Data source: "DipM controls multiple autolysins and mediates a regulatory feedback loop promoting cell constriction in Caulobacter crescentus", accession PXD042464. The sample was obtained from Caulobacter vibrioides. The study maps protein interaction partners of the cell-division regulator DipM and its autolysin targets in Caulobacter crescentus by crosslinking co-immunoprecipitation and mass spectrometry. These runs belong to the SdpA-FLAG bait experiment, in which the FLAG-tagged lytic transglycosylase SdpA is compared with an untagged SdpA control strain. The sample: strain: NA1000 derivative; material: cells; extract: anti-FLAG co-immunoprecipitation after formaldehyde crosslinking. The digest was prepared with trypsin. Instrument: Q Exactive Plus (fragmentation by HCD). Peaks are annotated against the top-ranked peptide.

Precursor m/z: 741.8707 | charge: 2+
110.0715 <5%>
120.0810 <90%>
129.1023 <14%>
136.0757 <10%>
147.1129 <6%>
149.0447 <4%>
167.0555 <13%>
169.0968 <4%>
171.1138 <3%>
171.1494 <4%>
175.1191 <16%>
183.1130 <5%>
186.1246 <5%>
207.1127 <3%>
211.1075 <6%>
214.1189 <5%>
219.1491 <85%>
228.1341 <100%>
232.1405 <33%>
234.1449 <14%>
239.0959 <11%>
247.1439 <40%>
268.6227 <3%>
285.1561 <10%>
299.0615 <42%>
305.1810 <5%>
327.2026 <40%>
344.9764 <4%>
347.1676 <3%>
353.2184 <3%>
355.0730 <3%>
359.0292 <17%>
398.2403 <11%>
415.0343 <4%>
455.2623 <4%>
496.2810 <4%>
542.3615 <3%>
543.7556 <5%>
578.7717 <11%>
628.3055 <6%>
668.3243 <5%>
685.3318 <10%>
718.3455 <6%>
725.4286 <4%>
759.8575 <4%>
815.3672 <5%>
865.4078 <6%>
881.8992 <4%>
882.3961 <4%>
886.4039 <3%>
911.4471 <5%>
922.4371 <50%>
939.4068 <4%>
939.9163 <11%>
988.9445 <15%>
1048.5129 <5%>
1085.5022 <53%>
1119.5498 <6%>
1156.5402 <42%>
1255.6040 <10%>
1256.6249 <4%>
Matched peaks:
175.1191: y(1) +R
232.1405: y(2) +G
347.1676: y(3) +D
718.3455: y(6) +NEK
865.4078: y(7) +F
922.4371: y(8) +G
1085.5022: y(9) +Y
1156.5402: y(10) +A
578.7717: y(10)++
1255.6040: y(11) +V
628.3055: y(11)++
685.3318: y(12)++ +N
228.1341: b(2) +LN
327.2026: b(3) +V
398.2403: b(4) +A
211.1075: b(2)-NH3
1119.5498: b(10)-NH3
171.1138: int(VA)
186.1246: int(NV-CO)
214.1189: int(NV)
285.1561: int(NVA)
120.0810: imm(F)
136.0757: imm(Y)
Sequence: LNVAYGFNEKDGR
Conf.: firm, 99%
Precursor mass error: +0.4 ppm
Share of listed intensity explained: 59%
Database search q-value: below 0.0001
Measured neutral mass: 1481.727 Da
Likely co-fragmented peptide: FVVDDENGDLAHKDESFASK, 3+, precursor 741.68. Ions: y(1) 147.1129, y(2) 234.1449, b(2) 247.1439, y(3) 305.1810, y(6) 668.3243, y(8) 911.4471, y(9) 1048.5129